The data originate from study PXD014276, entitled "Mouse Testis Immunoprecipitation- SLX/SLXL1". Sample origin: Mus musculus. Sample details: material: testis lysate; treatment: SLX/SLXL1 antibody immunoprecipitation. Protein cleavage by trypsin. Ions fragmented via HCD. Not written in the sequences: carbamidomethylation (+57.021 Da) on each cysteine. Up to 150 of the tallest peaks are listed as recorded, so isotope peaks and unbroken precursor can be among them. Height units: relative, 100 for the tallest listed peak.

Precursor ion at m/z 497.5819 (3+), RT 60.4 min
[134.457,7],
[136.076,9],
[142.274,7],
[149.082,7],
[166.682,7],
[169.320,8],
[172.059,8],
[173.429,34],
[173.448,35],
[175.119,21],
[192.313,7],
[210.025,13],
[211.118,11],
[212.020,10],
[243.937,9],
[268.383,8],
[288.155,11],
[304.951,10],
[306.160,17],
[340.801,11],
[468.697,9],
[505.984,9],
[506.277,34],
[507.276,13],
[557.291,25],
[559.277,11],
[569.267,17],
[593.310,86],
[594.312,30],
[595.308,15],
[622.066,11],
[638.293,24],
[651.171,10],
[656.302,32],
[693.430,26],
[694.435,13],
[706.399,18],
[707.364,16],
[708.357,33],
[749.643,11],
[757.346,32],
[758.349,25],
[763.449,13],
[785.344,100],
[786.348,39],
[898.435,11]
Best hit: ARPEDSELSTVMR
Confidence: high, 99%
Cleavages seen: 7 of 12
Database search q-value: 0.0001
Source protein: Dynein axonemal heavy chain 8 (Dnah8, Q91XQ0)
Species: Mus musculus
Measured neutral mass: 1489.724 Da
Fragment matches: {"175.119": "y1", "211.118": "b2-NH3", "288.155": "y5-H2O²⁺", "306.160": "y2", "506.277": "y4", "507.276": "y4+i", "569.267": "b5", "593.310": "y5", "594.312": "y5+i", "638.293": "b6-H2O", "656.302": "b6", "706.399": "y6", "757.346": "a7", "758.349": "a7+i", "785.344": "b7", "786.348": "b7+i", "898.435": "b8"}